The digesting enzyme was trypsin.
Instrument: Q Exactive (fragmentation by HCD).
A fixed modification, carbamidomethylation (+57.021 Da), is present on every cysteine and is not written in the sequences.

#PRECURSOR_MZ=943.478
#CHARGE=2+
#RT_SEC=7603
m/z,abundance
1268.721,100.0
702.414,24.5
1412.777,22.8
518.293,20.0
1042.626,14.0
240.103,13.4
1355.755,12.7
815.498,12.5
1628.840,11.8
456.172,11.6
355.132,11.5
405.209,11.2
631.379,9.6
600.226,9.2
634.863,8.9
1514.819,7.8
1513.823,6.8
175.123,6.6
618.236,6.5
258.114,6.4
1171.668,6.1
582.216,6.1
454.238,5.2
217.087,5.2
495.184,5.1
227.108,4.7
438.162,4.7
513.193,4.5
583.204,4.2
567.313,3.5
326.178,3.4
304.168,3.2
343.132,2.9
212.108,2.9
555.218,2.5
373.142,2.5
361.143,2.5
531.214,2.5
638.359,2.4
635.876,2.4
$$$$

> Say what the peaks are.
405.209	y3 +TER
518.293	y4 +L
631.379	y5 +I
702.414	y6 +A
815.498	y7 +I
1042.626	y9 +VQ
1171.668	y10 +E
1268.721	y11 +P
634.863	y11^2
1355.755	y12 +S
1412.777	y13 +G
1513.823	y14 +T
1628.840	y15 +D
618.236	b6
456.172	b4-H2O
513.193	b5-H2O
600.226	b6-H2O
567.313	internal PEVQI
1514.819	y14 iso1

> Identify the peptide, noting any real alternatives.
EQDTGSPEVQIAILTER
Match probability: 99%

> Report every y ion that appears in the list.
y3, y4, y5, y6, y7, y9, y10, y11, y12, y13, y14 and y15.

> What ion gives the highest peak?
The ion y11 accounts for m/z 1268.721: the last 11 residues (PEVQIAILTER), charge 1+.

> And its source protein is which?
Small ribosomal subunit protein uS15 (rpsO, O66594), residues 19 to 35.